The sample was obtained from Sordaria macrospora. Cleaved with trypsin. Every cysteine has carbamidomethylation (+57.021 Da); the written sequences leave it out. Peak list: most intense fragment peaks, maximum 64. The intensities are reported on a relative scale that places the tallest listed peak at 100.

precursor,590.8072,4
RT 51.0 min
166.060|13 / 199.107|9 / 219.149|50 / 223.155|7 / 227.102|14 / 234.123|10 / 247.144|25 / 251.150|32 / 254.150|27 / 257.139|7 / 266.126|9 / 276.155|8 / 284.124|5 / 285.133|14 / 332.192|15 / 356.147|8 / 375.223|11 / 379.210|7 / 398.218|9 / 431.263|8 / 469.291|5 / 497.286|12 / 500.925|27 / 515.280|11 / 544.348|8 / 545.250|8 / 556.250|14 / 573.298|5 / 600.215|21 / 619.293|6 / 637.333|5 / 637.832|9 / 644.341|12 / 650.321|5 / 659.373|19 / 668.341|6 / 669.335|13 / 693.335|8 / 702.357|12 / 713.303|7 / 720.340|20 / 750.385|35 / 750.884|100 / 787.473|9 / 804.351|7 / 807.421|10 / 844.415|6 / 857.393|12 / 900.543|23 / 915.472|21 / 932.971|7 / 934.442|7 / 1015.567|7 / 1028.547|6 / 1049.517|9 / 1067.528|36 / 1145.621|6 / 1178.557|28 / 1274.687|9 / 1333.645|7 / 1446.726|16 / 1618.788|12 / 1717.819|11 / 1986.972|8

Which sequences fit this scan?
* FVIHFVGDIHQPLHTEDVEK | 99%

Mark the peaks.
y2 +EK (276.155), y3 +V (375.223), y5 +ED (619.293), y6 +T (720.340), y7 +H (857.393), y9 +PL (1067.528), b2 +FV (247.144), b4 +IH (497.286), b8 (915.472), b9 +I (1028.547), y9-H2O (1049.517), y10-NH3 (1178.557), a2 (219.149), a4 (469.291), IHQ internal (379.210), IHF internal (398.218)